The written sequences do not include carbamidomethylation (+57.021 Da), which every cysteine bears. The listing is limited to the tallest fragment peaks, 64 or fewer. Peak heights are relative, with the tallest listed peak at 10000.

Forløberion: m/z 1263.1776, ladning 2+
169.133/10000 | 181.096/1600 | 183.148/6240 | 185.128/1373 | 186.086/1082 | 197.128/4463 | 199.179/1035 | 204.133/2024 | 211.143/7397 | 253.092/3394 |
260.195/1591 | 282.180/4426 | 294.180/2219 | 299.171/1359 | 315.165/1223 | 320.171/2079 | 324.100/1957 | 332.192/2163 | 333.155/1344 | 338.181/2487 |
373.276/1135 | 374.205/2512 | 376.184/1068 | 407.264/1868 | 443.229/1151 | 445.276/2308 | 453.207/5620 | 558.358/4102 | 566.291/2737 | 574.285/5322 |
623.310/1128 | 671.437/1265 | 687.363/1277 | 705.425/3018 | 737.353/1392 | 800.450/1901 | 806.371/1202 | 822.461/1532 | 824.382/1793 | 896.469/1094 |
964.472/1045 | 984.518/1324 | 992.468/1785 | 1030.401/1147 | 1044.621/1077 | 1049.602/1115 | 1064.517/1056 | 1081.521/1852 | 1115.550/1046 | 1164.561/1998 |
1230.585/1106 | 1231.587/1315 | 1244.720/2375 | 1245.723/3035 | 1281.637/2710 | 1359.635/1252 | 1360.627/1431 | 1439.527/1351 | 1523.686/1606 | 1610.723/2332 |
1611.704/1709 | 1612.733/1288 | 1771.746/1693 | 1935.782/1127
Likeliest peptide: SIHDLGNSSVATVPTLFDLILQGK
Posterior probability: 99%
Lower-ranked matches: none
PTMs: none
Calculated monoisotopic mass: 2524.3537 Da
Mass error: -5.2 ppm
Backbone bonds with an ion: 13 of 23
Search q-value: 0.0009
Protein match: Beta-ketoacyl-acyl-carrier-protein synthase I (Fjoh_0446, A5FMT1)
Protein positions: 299-322
Neutral mass: 2524.341 Da
Peptide ends: one end was not made by the enzyme
Residues the ladder does not order: S1-H3, S9-A11, T12-V13, P14-D18, G23-K24
Peaks accounted for:
169.133/10000 "unassigned" | 181.096/1600 "unassigned" | 183.148/6240 "unassigned" | 185.128/1373 "unassigned" | 186.086/1082 "unassigned" | 197.128/4463 "unassigned" | 199.179/1035 "unassigned" | 204.133/2024 "y2" | 211.143/7397 "unassigned" | 253.092/3394 "unassigned" |
260.195/1591 "unassigned" | 282.180/4426 "unassigned" | 294.180/2219 "unassigned" | 299.171/1359 "int LQG" | 315.165/1223 "y3-NH3" | 320.171/2079 "b3-H2O" | 324.100/1957 "unassigned" | 332.192/2163 "y3" | 333.155/1344 "unassigned" | 338.181/2487 "b3" |
373.276/1135 "unassigned" | 374.205/2512 "unassigned" | 376.184/1068 "int LFD" | 407.264/1868 "unassigned" | 443.229/1151 "unassigned" | 445.276/2308 "y4" | 453.207/5620 "b4" | 558.358/4102 "y5" | 566.291/2737 "b5" | 574.285/5322 "int PTLFD" |
623.310/1128 "b6" | 671.437/1265 "y6" | 687.363/1277 "int PTLFDL" | 705.425/3018 "unassigned" | 737.353/1392 "b7" | 800.450/1901 "unassigned" | 806.371/1202 "b8-H2O" | 822.461/1532 "unassigned" | 824.382/1793 "b8" | 896.469/1094 "unassigned" |
964.472/1045 "unassigned" | 984.518/1324 "unassigned" | 992.468/1785 "b10-H2O" | 1030.401/1147 "unassigned" | 1044.621/1077 "unassigned" | 1049.602/1115 "unassigned" | 1064.517/1056 "unassigned" | 1081.521/1852 "b11" | 1115.550/1046 "unassigned" | 1164.561/1998 "b12-H2O" |
1230.585/1106 "unassigned" | 1231.587/1315 "unassigned" | 1244.720/2375 "y11" | 1245.723/3035 "y11 iso1" | 1281.637/2710 "b13" | 1359.635/1252 "unassigned" | 1360.627/1431 "unassigned" | 1439.527/1351 "unassigned" | 1523.686/1606 "unassigned" | 1610.723/2332 "unassigned" |
1611.704/1709 "unassigned" | 1612.733/1288 "unassigned" | 1771.746/1693 "unassigned" | 1935.782/1127 "unassigned"

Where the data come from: The sample was obtained from Flavobacterium johnsoniae UW101. Sample details: strain: UW101; material: soluble fraction; extract: SDS-PAGE gel bands, trypsin digest. Proteins were proteolysed with trypsin. The peptides were measured on Orbitrap Fusion Lumos.